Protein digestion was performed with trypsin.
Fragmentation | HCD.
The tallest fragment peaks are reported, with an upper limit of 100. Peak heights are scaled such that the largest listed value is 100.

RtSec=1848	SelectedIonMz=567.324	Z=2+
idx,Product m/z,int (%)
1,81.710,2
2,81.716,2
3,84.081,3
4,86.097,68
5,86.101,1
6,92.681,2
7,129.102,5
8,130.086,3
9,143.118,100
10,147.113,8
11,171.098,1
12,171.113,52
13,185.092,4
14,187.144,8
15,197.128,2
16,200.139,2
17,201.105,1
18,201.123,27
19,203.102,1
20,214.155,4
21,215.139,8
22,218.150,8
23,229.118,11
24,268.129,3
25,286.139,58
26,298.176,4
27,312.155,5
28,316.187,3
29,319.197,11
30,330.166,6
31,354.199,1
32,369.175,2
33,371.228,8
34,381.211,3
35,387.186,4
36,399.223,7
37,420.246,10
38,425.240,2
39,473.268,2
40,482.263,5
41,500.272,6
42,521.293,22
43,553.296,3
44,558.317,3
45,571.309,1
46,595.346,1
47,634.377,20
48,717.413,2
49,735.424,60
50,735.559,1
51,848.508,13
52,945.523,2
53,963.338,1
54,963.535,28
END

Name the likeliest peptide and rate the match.
GLDITITTTAK, probability 99%

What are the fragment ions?
84.081: immonium K-NH3
86.097: immonium L/I
129.102: y1-H2O
130.086: y1-NH3
143.118: a2
147.113: y1
171.113: b2
185.092: TT-H2O internal
187.144: IT-CO internal
197.128: IT-H2O internal
200.139: y2-H2O
201.123: y2-NH3
203.102: TT internal
215.139: IT internal
218.150: y2
229.118: LD internal
268.129: b3-H2O
286.139: b3
298.176: TIT-H2O internal
312.155: DIT-H2O internal
316.187: TIT internal
319.197: y3
330.166: DIT internal
371.228: a4
381.211: b4-H2O
399.223: b4
420.246: y4
473.268: y9-H2O++
500.272: b5
521.293: y5
558.317: p-H2O++
595.346: b6-H2O
634.377: y6
717.413: y7-H2O
735.424: y7
848.508: y8
945.523: y9-H2O
963.535: y9

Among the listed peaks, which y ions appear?
y1, y2, y3, y4, y5, y6, y7, y8 and y9.

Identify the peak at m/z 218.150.
The ion observed at m/z 218.150 is y2. It represents the last 2 residues (AK), charge 1+.

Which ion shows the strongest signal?
m/z 143.118 is labelled a2, which refers to the first 2 residues (GL), charge 1+, minus CO.